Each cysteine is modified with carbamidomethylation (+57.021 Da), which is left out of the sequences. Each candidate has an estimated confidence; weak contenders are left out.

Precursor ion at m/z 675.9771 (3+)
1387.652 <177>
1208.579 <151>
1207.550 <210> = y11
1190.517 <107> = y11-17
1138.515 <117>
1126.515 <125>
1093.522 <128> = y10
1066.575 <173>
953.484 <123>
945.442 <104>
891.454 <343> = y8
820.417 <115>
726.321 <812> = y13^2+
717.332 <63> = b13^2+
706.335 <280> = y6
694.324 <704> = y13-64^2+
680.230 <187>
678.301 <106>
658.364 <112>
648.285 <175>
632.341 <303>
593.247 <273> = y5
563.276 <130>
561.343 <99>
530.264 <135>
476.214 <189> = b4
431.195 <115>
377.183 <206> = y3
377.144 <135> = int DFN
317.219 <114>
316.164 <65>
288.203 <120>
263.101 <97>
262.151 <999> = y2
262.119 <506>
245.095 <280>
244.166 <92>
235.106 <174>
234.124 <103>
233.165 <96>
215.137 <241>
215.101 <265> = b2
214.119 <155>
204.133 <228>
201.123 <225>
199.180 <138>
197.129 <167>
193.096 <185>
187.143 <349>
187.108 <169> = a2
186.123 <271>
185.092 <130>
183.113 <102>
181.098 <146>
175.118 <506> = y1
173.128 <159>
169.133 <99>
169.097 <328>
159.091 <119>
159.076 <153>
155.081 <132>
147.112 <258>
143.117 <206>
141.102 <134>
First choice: VDFNVPM(ox)NSDGKITDDSR [99%]
PTMs: oxidation on M7 | Formula: C83H132N24O33S | Calculated mass: 2024.9109 Da | Precursor mass error: -0.7 ppm | Cleavages seen: 11 of 17 | Protein: Phosphoglycerate kinase (PTTT1_LOCUS21198, A0A8J9S5R0) | Location: 37-54 | Species: Phaeodactylum tricornutum | Measured neutral mass: 2024.909 Da | Stretches of unproven order: V1-D2, F3-N4, P6-M7, S9-D10, G11-K12, T14-D15

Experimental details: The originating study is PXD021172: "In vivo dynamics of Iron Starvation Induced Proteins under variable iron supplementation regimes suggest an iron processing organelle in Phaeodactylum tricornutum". Species of origin: Phaeodactylum tricornutum. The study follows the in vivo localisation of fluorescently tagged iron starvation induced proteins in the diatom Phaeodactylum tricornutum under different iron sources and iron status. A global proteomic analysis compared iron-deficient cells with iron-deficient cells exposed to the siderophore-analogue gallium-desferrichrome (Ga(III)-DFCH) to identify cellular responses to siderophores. Sample details: material: cells. Proteolytic enzyme: trypsin. Recorded on Q Exactive Plus.